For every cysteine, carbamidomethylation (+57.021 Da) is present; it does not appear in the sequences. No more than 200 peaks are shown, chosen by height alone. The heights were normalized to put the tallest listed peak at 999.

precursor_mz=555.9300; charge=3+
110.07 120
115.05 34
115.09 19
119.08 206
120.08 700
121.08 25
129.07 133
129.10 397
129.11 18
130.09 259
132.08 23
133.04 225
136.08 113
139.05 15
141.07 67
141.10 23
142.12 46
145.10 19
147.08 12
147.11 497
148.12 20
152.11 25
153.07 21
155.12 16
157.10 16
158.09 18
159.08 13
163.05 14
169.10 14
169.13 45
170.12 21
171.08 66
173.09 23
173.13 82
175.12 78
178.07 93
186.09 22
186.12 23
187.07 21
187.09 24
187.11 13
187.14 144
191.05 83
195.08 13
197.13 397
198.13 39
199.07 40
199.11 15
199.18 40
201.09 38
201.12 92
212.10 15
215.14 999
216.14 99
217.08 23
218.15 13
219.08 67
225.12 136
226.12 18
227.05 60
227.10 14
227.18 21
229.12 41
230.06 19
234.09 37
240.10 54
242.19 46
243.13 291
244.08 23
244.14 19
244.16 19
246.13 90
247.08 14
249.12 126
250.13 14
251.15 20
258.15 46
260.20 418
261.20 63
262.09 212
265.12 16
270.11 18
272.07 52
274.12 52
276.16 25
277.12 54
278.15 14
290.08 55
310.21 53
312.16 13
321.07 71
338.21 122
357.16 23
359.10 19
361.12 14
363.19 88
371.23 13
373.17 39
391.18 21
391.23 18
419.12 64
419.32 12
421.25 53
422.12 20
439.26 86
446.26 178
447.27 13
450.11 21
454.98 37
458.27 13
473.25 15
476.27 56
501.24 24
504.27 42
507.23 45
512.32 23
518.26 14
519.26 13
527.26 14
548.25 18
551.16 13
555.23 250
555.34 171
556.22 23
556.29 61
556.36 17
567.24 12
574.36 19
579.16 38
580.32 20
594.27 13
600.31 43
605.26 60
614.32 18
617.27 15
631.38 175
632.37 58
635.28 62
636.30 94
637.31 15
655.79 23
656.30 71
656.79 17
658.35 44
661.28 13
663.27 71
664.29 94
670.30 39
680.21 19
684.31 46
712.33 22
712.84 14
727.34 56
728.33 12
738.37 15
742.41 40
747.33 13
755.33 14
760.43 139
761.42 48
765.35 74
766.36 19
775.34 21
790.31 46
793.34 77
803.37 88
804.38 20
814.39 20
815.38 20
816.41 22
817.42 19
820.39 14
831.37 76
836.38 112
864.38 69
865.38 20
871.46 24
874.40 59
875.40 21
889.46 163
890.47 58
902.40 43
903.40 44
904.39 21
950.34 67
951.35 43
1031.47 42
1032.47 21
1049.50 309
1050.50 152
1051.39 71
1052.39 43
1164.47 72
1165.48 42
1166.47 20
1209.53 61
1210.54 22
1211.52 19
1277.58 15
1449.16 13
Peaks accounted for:
147.11	y1
260.20	y2
446.26	y4
574.36	y5
631.38	y6
760.43	y7
889.46	y8
1049.50	y9
1209.53	y10
605.26	y10(2+)
655.79	y11(2+)
712.33	y12(2+)
243.13	b2
129.10	y1-H2O
130.09	y1-NH3
242.19	y2-H2O
371.23	y3-H2O
742.41	y7-H2O
871.46	y8-H2O
225.12	b2-H2O
338.21	b3-H2O
439.26	b4-H2O
215.14	a2
419.12	int CEE
422.12	int TCC
450.11	int CCE
551.16	int TCCE
579.16	int CCEE
133.04	immonium C(cam)
148.12	y1 iso1
216.14	a2 iso1
226.12	b2-H2O iso1
244.14	b2 iso1
261.20	y2 iso1
447.27	y4 iso1
712.84	y12(2+) iso1
890.47	y8 iso1
1050.50	y9 iso1
1210.54	y10 iso1
Call: ELLTCCEEGKGEIK
Confidence: low
Next best: ELLTCCEEGKGELK [low]
These differ only by I and L, which have the same mass.

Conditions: The sample derives from Homo sapiens. Sample details: strain: HEK293T; material: cells; method: Q Exactive, data-dependent MS/MS. The digesting enzyme was trypsin. Precursors were fragmented using HCD.